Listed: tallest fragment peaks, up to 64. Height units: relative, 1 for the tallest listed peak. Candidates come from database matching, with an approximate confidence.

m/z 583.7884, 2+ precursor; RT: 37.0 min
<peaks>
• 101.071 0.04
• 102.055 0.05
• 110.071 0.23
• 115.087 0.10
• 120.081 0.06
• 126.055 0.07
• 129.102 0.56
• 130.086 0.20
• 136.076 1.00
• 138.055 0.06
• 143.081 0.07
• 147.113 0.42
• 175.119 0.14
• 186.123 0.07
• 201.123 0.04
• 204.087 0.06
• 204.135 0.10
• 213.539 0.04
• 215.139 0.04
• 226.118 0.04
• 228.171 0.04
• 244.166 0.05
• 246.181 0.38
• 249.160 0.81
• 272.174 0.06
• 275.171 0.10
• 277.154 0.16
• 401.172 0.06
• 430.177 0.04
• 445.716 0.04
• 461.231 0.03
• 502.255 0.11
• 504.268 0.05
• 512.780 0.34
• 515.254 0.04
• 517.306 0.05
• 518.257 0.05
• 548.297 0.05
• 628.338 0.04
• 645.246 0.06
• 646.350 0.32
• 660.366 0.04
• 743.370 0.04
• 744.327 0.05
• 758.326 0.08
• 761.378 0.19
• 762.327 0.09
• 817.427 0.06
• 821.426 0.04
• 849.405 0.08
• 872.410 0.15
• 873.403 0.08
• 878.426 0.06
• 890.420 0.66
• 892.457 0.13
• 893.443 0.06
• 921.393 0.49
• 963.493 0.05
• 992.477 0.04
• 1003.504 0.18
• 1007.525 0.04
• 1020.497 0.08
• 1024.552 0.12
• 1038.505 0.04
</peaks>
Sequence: YLEDERDVK, probability 99%
Molecular formula: C50H79N13O19; Calculated mass: 1165.5615 Da; Neutral mass: 1165.562 Da; Order not fixed by the main ion series: R6-D7
Assignments:
<peaks>
• 101.071 0.04 unassigned
• 102.055 0.05 imm. E
• 110.071 0.23 unassigned
• 115.087 0.10 unassigned
• 120.081 0.06 unassigned
• 126.055 0.07 unassigned
• 129.102 0.56 y1-H2O
• 130.086 0.20 y1-NH3
• 136.076 1.00 imm. Y
• 138.055 0.06 unassigned
• 143.081 0.07 unassigned
• 147.113 0.42 y1
• 175.119 0.14 unassigned
• 186.123 0.07 unassigned
• 201.123 0.04 unassigned
• 204.087 0.06 unassigned
• 204.135 0.10 unassigned
• 213.539 0.04 unassigned
• 215.139 0.04 unassigned
• 226.118 0.04 unassigned
• 228.171 0.04 y2-H2O
• 244.166 0.05 unassigned
• 246.181 0.38 y2
• 249.160 0.81 a2
• 272.174 0.06 unassigned
• 275.171 0.10 unassigned
• 277.154 0.16 b2
• 401.172 0.06 unassigned
• 430.177 0.04 unassigned
• 445.716 0.04 y7++
• 461.231 0.03 unassigned
• 502.255 0.11 y8++
• 504.268 0.05 unassigned
• 512.780 0.34 unassigned
• 515.254 0.04 unassigned
• 517.306 0.05 y4
• 518.257 0.05 unassigned
• 548.297 0.05 unassigned
• 628.338 0.04 y5-H2O
• 645.246 0.06 unassigned
• 646.350 0.32 y5
• 660.366 0.04 unassigned
• 743.370 0.04 y6-H2O
• 744.327 0.05 unassigned
• 758.326 0.08 unassigned
• 761.378 0.19 y6
• 762.327 0.09 unassigned
• 817.427 0.06 unassigned
• 821.426 0.04 unassigned
• 849.405 0.08 unassigned
• 872.410 0.15 y7-H2O
• 873.403 0.08 unassigned
• 878.426 0.06 unassigned
• 890.420 0.66 y7
• 892.457 0.13 unassigned
• 893.443 0.06 unassigned
• 921.393 0.49 b7
• 963.493 0.05 unassigned
• 992.477 0.04 unassigned
• 1003.504 0.18 y8
• 1007.525 0.04 unassigned
• 1020.497 0.08 unassigned
• 1024.552 0.12 unassigned
• 1038.505 0.04 unassigned
</peaks>

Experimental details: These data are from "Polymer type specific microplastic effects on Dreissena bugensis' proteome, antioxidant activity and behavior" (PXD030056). Sampled organism(s): Dreissena rostriformis bugensis. Recorded for this sample: material: digestive gland. Proteolysis: trypsin. Acquisition instrument: Q Exactive HF-X.